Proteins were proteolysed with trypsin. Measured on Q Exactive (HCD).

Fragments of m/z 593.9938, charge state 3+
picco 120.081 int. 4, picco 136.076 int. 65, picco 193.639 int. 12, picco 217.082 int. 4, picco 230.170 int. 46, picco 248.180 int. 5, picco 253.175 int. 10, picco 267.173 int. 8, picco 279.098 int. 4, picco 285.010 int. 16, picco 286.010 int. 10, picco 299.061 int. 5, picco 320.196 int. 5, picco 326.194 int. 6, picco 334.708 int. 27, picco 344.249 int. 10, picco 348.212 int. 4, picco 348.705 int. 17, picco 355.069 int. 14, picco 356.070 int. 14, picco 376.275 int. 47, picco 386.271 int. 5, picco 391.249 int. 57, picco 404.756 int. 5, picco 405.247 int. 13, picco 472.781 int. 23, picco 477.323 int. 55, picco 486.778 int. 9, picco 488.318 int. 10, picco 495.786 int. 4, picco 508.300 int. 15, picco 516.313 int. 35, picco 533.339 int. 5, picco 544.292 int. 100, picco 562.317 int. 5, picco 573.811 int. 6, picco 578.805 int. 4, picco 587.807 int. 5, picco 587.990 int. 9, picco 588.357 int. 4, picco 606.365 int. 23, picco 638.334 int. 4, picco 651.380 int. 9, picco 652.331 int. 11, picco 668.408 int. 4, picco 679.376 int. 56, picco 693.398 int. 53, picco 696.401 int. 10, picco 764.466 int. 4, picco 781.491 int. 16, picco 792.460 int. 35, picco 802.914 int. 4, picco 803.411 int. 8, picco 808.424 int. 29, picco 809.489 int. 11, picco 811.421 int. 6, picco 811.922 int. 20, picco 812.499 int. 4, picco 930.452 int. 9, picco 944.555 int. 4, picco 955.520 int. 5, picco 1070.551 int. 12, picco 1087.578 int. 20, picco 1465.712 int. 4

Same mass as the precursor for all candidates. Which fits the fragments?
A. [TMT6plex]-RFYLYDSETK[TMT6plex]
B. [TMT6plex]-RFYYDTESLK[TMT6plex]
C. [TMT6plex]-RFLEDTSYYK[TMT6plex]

A, peptide [TMT6plex]-RFYLYDSETK[TMT6plex]. Number of matched b and y ions: 18 for A, 7 for B and 5 for C.

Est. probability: 99%
Peak assignments:
120.081	imm F
136.076	imm Y
193.639	b1++
217.082	SE internal
230.170	intact tag
267.173	b2++
279.098	YD internal
348.705	b3++
376.275	y1
386.271	b1
405.247	b4++
477.323	y2
486.778	b5++
516.313	b2-NH3
533.339	b2
544.292	b6++
578.805	b7-H2O++
587.807	b7++
587.990	precursor-H2O+++
588.357	y3-H2O
606.365	y3
652.331	b8++
668.408	a3
679.376	b3-NH3
693.398	y4
696.401	b3
781.491	a4
792.460	b4-NH3
808.424	y5
809.489	b4
955.520	b5-NH3
1070.551	b6-NH3
1087.578	b6